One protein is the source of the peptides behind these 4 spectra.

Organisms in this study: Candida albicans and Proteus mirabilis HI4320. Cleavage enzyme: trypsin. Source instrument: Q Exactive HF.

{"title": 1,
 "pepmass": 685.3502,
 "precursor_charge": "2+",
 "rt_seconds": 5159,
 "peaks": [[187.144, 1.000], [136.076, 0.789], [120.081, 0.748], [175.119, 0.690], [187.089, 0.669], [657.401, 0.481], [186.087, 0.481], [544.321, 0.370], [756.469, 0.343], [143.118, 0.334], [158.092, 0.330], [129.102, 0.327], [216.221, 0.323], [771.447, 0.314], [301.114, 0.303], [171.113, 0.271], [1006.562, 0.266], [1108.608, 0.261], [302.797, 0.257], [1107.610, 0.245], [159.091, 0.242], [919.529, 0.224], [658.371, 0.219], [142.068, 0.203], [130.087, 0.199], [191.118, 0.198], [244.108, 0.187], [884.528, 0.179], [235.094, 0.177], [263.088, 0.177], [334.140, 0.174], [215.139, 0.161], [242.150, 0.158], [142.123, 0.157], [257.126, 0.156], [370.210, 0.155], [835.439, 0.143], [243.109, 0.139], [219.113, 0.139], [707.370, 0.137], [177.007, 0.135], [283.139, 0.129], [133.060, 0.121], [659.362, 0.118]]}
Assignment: MMTSYVIGQAIR
P(correct): 99%
Assignments:
136.08  Imm-Y
158.09  y1-NH3
175.12  y1
235.09  a2
257.13  internal-GQA
263.09  b2
370.21  internal-IGQA
544.32  y5
657.40  y6
756.47  y7
919.53  y8
1006.56  y9
1107.61  y10
1108.61  y10 isotope

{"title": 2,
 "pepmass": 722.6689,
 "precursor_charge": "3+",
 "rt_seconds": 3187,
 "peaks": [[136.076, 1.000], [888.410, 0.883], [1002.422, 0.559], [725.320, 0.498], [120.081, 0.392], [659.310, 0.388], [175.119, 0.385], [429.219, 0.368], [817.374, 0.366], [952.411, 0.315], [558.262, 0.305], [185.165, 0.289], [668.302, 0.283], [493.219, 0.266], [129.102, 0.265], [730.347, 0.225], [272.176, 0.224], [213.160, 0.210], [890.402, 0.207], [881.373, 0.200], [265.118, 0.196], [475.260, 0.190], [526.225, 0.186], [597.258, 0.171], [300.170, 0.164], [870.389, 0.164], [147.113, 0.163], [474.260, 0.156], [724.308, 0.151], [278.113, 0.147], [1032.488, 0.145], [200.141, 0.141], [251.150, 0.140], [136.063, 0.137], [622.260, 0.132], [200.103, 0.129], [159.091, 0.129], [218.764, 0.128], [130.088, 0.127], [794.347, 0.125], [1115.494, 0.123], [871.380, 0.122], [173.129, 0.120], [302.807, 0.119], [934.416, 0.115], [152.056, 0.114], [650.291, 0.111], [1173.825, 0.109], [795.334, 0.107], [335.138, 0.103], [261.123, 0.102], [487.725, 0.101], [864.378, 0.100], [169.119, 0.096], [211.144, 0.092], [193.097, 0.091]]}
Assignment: TGHTEAAGYNLVASATEGNM(+15.99)R
P(correct): 99%
Assignments:
136.08  Imm-Y
175.12  y1
200.10  internal-AAG
429.22  y4-CH4SO
493.22  y4
526.23  b5
558.26  b11++
597.26  b6
622.26  y5
650.29  b7-H2O
659.31  y6-CH4SO
668.30  b7
725.32  b8
730.35  y7-CH4SO
794.35  y7
817.37  y8-CH4SO
881.37  y8
888.41  y9-CH4SO
934.42  y9-H2O
952.41  y9
1002.42  b10
1115.49  b11

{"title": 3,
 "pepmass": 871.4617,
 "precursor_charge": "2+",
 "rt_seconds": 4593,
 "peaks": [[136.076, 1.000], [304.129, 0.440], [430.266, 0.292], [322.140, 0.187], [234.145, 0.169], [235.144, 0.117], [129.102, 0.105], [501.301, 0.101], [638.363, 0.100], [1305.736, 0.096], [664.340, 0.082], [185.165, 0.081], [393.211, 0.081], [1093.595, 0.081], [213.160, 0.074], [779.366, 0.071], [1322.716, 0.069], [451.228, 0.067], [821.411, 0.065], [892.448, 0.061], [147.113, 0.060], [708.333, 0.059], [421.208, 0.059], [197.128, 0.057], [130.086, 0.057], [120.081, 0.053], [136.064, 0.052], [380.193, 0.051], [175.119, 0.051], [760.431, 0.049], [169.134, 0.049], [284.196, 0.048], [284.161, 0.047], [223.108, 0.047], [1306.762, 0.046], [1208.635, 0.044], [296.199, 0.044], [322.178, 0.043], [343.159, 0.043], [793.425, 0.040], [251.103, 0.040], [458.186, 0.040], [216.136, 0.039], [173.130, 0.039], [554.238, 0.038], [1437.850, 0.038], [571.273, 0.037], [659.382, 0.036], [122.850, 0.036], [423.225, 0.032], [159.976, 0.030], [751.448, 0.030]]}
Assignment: ASYVLDNVELHAPVSK
P(correct): 99%
Assignments:
129.10  y1-H2O
130.09  y1-NH3
136.08  Imm-Y
147.11  y1
169.13  internal-PV-CO
185.17  internal-VL-CO
197.13  internal-PV
213.16  internal-VL
216.14  y2-H2O
223.11  internal-SY-CO
234.15  y2
251.10  internal-SY
284.16  internal-PVS
304.13  b3-H2O
322.14  b3
343.16  internal-LDN
380.19  internal-ELH
393.21  a4
421.21  b4
430.27  y4
451.23  internal-ELHA
458.19  internal-DNVE
501.30  y5
638.36  y6
751.45  y7
1093.60  y10
1208.64  y11

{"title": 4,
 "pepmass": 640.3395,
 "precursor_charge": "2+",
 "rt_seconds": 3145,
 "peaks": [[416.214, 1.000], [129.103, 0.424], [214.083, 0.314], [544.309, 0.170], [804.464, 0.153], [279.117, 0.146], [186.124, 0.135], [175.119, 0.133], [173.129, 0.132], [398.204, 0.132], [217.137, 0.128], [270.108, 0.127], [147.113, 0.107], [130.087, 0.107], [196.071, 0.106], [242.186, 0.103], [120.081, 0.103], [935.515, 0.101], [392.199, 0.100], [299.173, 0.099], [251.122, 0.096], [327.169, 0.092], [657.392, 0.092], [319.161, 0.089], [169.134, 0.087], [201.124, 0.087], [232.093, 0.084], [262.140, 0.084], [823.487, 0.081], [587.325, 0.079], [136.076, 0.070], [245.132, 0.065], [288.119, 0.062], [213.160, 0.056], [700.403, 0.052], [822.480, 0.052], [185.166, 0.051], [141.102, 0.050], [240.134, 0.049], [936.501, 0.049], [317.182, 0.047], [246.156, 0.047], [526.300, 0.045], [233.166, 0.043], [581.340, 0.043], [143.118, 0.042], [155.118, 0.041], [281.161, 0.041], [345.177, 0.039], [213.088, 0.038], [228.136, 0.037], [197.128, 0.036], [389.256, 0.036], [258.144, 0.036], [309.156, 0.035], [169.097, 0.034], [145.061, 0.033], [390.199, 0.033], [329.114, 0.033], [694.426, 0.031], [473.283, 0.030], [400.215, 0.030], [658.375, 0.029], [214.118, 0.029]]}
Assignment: GSSLMFLKPGDK
P(correct): 99%
Assignments:
120.08  Imm-F
129.10  y1-H2O
130.09  y1-NH3
145.06  b2
147.11  y1
173.13  internal-SL-CO
201.12  internal-SL
214.08  b3-H2O
217.14  internal-LM-CO
232.09  b3
242.19  internal-LK
245.13  internal-LM
251.12  internal-MF-CO
262.14  y2
270.11  internal-PGD
279.12  internal-MF
317.18  a4
319.16  y3
327.17  b4-H2O
345.18  b4
389.26  internal-FLK
392.20  internal-LMF
398.20  y4-H2O
416.21  y4
526.30  y5-H2O
544.31  y5
657.39  y6
804.46  y7

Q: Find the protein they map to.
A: serine-type D-Ala-D-Ala carboxypeptidase (dacA, B4EV04, Proteus mirabilis).

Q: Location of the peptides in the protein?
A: MMTSYVIGQAIR (77-88), GSSLMFLKPGDK (114-125), TGHTEAAGYNLVASATEGNMR (243-263), ASYVLDNVELHAPVSK (339-354).

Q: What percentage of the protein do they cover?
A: The protein has 403 residues and they cover 61 of them (15%).